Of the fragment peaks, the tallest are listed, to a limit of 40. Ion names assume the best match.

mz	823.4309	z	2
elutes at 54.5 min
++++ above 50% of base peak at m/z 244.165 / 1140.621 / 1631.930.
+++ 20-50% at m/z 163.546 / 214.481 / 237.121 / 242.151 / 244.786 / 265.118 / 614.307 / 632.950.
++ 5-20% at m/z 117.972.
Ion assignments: 244.165: y2 +PK, 1140.621: y11, 265.118: b2 +TY, 237.121: a2, 242.151: LQ internal
Proposed peptide: TYLQQNAANLLGDPK
How sure: 60%
Lower-ranked matches: none of these (40%)

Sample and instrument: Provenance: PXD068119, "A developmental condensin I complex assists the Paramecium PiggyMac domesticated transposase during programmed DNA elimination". The biological source of the sample is Paramecium tetraurelia. Digestion was done with trypsin. For these measurements the instrument was timsTOF Pro 2.